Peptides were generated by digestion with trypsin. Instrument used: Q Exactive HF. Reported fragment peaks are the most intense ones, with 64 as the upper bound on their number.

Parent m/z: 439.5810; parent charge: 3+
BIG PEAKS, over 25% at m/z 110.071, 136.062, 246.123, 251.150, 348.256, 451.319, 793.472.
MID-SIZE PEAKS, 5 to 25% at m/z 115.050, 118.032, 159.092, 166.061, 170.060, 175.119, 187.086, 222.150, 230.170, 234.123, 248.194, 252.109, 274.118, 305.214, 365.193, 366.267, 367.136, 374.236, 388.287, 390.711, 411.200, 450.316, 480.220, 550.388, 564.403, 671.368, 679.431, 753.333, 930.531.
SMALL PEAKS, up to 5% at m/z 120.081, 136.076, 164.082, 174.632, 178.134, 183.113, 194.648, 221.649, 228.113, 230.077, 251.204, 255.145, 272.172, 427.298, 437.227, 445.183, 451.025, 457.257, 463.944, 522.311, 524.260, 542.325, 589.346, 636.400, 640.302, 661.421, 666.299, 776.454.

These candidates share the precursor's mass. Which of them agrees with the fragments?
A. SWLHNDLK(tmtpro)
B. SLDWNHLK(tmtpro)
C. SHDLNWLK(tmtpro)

A

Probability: 0.99
Explained peaks: 451.319 is y1 | 110.071 is imm(H) | 246.123 is a2 | 251.150 is LH internal | 793.472 is y4 | 367.136 is HND internal | 480.220 is LHND internal | 274.118 is b2 | 305.214 is intact tag | 564.403 is y2 | 930.531 is y5 | 679.431 is y3 | 159.092 is imm(W) | 753.333 is b6 | 365.193 is LHN internal | 252.109 is HN internal | 457.257 is y5-17^2+ | 524.260 is b4 | 661.421 is y3-18 | 437.227 is WLH internal | 230.077 is ND internal | 522.311 is y6^2+